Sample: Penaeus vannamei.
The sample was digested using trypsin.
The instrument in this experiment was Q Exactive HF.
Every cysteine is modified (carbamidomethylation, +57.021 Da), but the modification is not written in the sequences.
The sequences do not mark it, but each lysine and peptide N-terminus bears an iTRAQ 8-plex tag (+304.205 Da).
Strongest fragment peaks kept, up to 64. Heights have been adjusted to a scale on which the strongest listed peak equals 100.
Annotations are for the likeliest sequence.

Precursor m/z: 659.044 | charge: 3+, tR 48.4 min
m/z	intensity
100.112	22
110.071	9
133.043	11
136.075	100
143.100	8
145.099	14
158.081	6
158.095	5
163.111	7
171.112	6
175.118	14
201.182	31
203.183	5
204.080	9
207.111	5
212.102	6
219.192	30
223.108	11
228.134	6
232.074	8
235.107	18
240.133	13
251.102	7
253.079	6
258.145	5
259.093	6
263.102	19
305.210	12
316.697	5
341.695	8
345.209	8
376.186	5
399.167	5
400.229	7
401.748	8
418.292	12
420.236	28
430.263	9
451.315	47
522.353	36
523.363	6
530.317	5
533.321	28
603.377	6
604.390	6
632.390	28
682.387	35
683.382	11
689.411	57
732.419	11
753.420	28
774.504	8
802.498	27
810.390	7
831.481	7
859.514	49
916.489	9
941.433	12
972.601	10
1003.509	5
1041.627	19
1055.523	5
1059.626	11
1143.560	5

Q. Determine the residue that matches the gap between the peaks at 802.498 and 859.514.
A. Gap 57.016: glycine (G), residue mass 57.021.

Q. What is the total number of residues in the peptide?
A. Number of residues: 13.

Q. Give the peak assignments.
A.
* 451.32 = y1
* 522.35 = y2
* 682.39 = y3
* 341.70 = y3^2
* 753.42 = y4
* 916.49 = y5
* 1003.51 = y6
* 420.24 = b1
* 533.32 = b2
* 632.39 = b3
* 689.41 = b4
* 802.50 = b5
* 859.51 = b6
* 972.60 = b7
* 1059.63 = b8
* 1041.63 = b8-18
* 604.39 = a3
* 774.50 = a5
* 171.11 = int(GI)
* 204.08 = int(AC-28)
* 207.11 = int(YA-28)
* 223.11 = int(SY-28)
* 228.13 = int(GIG)
* 232.07 = int(AC)
* 235.11 = int(YA)
* 240.13 = int(GLS-18)
* 251.10 = int(SY)
* 258.15 = int(GLS)
* 133.04 = imm(C(cam))
* 136.08 = imm(Y)
* 305.21 = cleaved tag

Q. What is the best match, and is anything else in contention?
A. DLVGIGLSYACAK (99%)

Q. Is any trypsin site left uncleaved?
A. The peptide contains none.